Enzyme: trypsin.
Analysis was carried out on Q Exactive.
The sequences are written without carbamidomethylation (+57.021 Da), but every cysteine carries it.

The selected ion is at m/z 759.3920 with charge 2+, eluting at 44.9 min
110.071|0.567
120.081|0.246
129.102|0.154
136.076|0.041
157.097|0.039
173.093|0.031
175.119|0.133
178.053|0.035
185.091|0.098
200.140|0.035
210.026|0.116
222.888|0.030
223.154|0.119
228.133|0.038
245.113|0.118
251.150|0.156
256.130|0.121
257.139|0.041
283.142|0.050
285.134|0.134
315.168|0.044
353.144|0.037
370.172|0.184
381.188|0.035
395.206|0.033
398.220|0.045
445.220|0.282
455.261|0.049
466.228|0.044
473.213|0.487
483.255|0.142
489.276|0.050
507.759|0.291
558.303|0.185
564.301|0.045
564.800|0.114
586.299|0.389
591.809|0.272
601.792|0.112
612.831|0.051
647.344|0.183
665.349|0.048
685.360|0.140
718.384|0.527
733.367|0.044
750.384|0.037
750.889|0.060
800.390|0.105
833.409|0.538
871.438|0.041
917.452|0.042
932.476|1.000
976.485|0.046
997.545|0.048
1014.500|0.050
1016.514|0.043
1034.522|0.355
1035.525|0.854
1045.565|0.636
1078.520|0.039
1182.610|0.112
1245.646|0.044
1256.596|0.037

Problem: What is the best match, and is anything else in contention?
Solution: STFHLVDAGTSVQR
Match probability: 99%

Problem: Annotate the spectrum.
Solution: 175.119 is y1, 489.276 is y4, 647.344 is y6, 718.384 is y7, 833.409 is y8, 932.476 is y9, 1045.565 is y10, 1182.610 is y11, 591.809 is y11^2+, 665.349 is y12^2+, 473.213 is b4, 586.299 is b5, 685.360 is b6, 800.390 is b7, 871.438 is b8, 445.220 is a4, 558.303 is a5, 750.384 is precursor-18^2+, 750.889 is precursor-17^2+, 200.140 is internal-VQ-28, 223.154 is internal-HL-28, 228.133 is internal-VQ, 251.150 is internal-HL, 257.139 is internal-FH-28, 285.134 is internal-FH, 315.168 is internal-SVQ, 398.220 is internal-FHL, 110.071 is H immonium, 120.081 is F immonium

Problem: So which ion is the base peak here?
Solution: What appears at m/z 932.476 is y9, namely the last 9 residues (VDAGTSVQR), charge 1+.

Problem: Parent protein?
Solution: Condensation domain-containing protein involved in non-ribosomal peptide synthesis (RAM_31965, A0A9R0P1Z3), residues 95 to 108.

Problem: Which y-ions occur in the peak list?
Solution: y1, y4, y6, y7, y8, y9, y10, y11 and y12.

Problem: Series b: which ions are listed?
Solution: b4, b5, b6, b7 and b8.